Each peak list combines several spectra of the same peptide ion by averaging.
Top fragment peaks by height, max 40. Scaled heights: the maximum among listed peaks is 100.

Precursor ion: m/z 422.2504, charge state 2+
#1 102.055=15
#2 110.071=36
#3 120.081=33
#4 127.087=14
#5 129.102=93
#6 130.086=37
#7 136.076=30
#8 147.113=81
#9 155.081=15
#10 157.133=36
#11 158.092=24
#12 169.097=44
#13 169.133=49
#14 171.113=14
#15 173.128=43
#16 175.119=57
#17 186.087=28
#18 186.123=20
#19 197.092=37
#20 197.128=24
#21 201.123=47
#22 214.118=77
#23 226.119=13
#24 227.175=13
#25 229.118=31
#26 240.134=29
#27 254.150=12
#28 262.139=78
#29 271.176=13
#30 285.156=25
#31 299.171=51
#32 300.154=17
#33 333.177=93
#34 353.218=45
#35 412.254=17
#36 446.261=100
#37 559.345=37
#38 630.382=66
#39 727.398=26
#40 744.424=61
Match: VNALLADK - 0.99
Matched intensity: 62%; Cleavages seen: 7 of 7; Taxon: Escherichia coli; Order not shown by the fragments: none
Peak assignments: y1-H2O at 129.102; y1-NH3 at 130.086; y1 at 147.113; internal NA-CO at 158.092; internal NA at 186.087; a2 at 186.123; b2-NH3 at 197.092; b2 at 214.118; internal LL at 227.175; y2 at 262.139; b3 at 285.156; internal NAL at 299.171; internal LAD at 300.154; y3 at 333.177; internal NALL at 412.254; y4 at 446.261; y5 at 559.345; y6 at 630.382; y7-NH3 at 727.398; y7 at 744.424

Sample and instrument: The sample originates from Escherichia coli. The fragmentation method was HCD.